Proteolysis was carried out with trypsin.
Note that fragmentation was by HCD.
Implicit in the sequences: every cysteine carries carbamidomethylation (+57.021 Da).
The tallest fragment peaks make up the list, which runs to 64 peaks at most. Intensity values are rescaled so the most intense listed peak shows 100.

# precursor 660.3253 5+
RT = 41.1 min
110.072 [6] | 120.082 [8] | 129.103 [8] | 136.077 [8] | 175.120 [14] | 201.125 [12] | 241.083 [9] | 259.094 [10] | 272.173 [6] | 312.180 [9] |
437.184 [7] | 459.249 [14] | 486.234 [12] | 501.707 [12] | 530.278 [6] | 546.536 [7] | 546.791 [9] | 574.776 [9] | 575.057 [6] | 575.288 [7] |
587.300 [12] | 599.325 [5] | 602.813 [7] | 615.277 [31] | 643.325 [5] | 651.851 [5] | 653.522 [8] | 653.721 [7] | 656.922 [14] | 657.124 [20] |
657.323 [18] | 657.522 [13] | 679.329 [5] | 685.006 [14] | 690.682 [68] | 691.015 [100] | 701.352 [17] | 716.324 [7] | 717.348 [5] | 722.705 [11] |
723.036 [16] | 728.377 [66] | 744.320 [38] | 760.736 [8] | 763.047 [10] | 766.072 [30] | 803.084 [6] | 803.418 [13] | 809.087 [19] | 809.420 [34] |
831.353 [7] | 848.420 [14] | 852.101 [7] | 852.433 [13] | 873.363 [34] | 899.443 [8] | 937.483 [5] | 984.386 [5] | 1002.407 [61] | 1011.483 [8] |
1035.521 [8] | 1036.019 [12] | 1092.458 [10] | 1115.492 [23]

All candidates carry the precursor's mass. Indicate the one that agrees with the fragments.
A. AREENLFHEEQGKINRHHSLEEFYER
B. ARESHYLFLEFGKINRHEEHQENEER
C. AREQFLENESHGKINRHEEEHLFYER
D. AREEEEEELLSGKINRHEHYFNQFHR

Option D. Matched b and y ions by option: 4 for A, 2 for B, 1 for C and 23 for D.

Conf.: firm
Matched peaks:
110.072,H immonium
120.082,F immonium
136.077,Y immonium
175.120,y1+
201.125,LS internal
241.083,EE-H2O internal
259.094,EE internal
312.180,y2+
437.184,b7++
459.249,y3+
486.234,b4+
501.707,b8++
574.776,y8++
615.277,b5+
656.922,precursor-NH3^5
657.124,precursor-NH3^5 M+1
657.323,precursor-NH3^5 M+2
657.522,precursor-NH3^5 M+3
690.682,y16+++
691.015,y16+++ M+1
701.352,y5+
716.324,a6+
728.377,y17+++
744.320,b6+
763.047,b19+++
766.072,y18+++
809.087,y19+++
809.420,y19+++ M+1
848.420,y6+
852.101,y20+++
852.433,y20+++ M+1
873.363,b7+
899.443,y13++
1002.407,b8+
1011.483,y7+
1035.521,y16++
1036.019,y16++ M+1
1115.492,b9+